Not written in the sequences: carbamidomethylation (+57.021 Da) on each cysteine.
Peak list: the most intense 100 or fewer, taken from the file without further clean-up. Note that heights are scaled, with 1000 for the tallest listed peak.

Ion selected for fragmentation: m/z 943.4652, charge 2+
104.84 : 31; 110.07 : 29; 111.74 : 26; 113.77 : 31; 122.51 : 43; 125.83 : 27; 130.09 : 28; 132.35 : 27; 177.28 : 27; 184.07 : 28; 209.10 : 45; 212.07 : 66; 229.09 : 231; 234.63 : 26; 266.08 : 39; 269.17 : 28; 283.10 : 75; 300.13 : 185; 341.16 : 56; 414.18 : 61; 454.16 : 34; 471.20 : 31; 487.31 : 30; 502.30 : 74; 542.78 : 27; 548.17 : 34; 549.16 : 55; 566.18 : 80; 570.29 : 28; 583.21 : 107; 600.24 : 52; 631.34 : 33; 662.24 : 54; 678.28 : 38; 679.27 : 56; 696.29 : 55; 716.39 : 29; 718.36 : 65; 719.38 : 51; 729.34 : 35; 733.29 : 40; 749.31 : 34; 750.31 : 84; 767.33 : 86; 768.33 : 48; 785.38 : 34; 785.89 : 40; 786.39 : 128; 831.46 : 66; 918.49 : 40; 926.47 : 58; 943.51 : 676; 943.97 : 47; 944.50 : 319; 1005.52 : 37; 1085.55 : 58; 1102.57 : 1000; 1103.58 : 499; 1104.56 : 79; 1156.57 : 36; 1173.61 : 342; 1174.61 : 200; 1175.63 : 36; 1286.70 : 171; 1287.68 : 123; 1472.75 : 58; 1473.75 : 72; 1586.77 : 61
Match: NNANGELAPSSLSEQNLK (confidence 0.99)
Mods: none | Intensity explained: 60% | Cleavages seen: 13 of 17 | Order not shown by the fragments: Q15-K18
Peak labels: 130.09 (y1-NH3), 212.07 (b2-NH3), 229.09 (b2), 283.10 (b3-NH3), 300.13 (b3), 414.18 (b4), 454.16 (b5-NH3), 471.20 (b5), 502.30 (y4), 542.78 (y10-H2O++), 583.21 (b6-NH3), 600.24 (b6), 631.34 (y5), 696.29 (b7-NH3), 718.36 (y6), 767.33 (b8-NH3), 768.33 (b8-NH3 iso1), 785.38 (y15-NH3++), 831.46 (y7), 918.49 (y8), 1005.52 (y9), 1085.55 (y10-NH3), 1102.57 (y10), 1103.58 (y10 iso1), 1156.57 (y11-NH3), 1173.61 (y11), 1174.61 (y11 iso1), 1286.70 (y12), 1472.75 (y14), 1473.75 (y14 iso1), 1586.77 (y15)

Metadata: Enzyme used for proteolysis: trypsin. Fragmentation | HCD.